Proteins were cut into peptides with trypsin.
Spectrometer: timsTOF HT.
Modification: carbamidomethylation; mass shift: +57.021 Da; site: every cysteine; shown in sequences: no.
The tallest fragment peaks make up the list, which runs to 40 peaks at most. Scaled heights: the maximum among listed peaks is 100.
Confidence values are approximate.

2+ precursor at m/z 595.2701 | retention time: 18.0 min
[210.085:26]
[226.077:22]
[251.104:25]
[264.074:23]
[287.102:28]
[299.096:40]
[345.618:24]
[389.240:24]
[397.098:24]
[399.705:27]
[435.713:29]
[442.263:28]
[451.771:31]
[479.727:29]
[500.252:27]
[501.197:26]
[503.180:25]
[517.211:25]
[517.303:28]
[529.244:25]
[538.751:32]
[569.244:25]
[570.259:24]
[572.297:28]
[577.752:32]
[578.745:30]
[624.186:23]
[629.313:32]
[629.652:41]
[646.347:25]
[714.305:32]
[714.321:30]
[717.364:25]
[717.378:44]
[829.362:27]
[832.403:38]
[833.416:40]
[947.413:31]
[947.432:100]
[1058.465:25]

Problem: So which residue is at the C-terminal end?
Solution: It is lysine (K).

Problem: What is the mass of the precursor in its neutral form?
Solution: Neutral mass: 1188.526 Da; formula: (m/z − 1.00728) × 2.

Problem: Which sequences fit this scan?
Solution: NQDDAEQLEK, 99%

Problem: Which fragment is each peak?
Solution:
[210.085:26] ?
[226.077:22] ?
[251.104:25] ?
[264.074:23] ?
[287.102:28] ?
[299.096:40] ?
[345.618:24] ?
[389.240:24] y3
[397.098:24] ?
[399.705:27] ?
[435.713:29] ?
[442.263:28] ?
[451.771:31] ?
[479.727:29] ?
[500.252:27] ?
[501.197:26] ?
[503.180:25] ?
[517.211:25] ?
[517.303:28] y4
[529.244:25] y9-18^2
[538.751:32] ?
[569.244:25] ?
[570.259:24] ?
[572.297:28] ?
[577.752:32] ?
[578.745:30] ?
[624.186:23] ?
[629.313:32] y5-17
[629.652:41] ?
[646.347:25] y5
[714.305:32] ?
[714.321:30] ?
[717.364:25] ?
[717.378:44] y6
[829.362:27] ?
[832.403:38] y7
[833.416:40] ?
[947.413:31] ?
[947.432:100] y8
[1058.465:25] y9-17